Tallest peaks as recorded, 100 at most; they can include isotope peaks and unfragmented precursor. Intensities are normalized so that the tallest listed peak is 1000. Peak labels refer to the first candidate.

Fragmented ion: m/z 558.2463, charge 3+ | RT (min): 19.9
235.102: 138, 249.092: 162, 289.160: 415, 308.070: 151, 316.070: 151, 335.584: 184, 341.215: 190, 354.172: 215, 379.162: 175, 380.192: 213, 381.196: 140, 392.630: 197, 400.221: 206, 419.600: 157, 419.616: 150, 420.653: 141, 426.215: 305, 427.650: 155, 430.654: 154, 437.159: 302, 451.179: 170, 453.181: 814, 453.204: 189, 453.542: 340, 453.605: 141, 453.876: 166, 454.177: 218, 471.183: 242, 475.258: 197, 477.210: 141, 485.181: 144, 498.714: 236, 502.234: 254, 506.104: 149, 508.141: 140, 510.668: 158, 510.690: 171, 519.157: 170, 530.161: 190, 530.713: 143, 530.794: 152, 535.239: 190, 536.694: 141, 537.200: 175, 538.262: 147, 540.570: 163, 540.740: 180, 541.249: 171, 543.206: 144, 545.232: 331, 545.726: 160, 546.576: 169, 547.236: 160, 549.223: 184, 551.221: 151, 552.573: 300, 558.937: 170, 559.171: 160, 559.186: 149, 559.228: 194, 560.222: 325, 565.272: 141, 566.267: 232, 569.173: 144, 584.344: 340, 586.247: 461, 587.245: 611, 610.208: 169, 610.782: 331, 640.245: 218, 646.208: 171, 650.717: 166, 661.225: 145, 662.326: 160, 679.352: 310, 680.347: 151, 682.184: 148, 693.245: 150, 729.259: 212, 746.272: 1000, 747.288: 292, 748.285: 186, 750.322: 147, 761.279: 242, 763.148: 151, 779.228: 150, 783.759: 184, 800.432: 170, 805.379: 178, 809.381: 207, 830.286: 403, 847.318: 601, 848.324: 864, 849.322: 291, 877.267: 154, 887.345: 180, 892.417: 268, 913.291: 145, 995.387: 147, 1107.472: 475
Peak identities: y2 +NR at 289.160, y3 +H at 426.215, y4 +C[+57.0215] at 586.247, y5 +C[+57.0215] at 746.272, y6 +T at 847.318, y8 +LF at 1107.472, y9(2+) +I at 610.782, b3 +WEH at 453.181, b4 +I at 566.267, b5 +L at 679.352, y5-NH3 at 729.259, y6-NH3 at 830.286, y8-H2O(2+) at 545.232, y8-NH3(2+) at 545.726, b8-H2O(2+) at 535.239, parent-NH3(3+) at 552.573, int EHI at 380.192, int TC[+57.0215]C[+57.0215]H at 559.171
Best hit: WEHILFTC[+57.0215]C[+57.0215]HNR - 99%
PTMs: carbamidomethylation on C8 and carbamidomethylation on C9 | Molecular formula: C73H105N23O19S2 | Intensity explained: 30% | Bond coverage: 8 of 11 | Observed mass: 1671.717 Da

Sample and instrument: The sample: organism: Macaca fascicularis; material: sperm. Digestion was done with trypsin. Tandem mass spectra were obtained on timsTOF Pro.